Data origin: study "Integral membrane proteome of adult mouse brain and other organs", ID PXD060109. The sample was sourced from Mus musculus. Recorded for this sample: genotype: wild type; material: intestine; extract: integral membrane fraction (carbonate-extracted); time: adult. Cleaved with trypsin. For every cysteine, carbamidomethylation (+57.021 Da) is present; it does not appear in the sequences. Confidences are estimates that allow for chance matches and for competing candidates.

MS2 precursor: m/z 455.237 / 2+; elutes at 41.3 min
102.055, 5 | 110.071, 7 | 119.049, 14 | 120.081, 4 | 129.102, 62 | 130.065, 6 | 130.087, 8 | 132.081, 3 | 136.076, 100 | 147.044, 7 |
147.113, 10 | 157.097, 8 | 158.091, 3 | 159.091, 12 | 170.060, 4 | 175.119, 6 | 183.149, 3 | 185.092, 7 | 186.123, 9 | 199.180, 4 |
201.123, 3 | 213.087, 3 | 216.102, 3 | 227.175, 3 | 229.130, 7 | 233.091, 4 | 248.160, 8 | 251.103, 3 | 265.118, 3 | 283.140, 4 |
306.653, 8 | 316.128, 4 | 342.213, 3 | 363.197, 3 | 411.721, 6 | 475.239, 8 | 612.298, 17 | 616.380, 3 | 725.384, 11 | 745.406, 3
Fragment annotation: imm H = 110.071, a2 = 157.097, y1-NH3 = 158.091, imm W = 159.091, y1 = 175.119, b2 = 185.092, y4 2+ = 306.653, y5 2+ = 363.197, y6 2+ = 411.721, y3 = 475.239, y4 = 612.298, y5 = 725.384
ID: SPLHNWR [99%]
Mods: none; Elemental formula: C41H60N14O10; Monoisotopic mass: 908.4617 Da; Matched intensity: 25%; Backbone bonds with an ion: 5 of 6; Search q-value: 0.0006; Neutral mass: 908.459 Da; Stretches of unproven order: N5-W6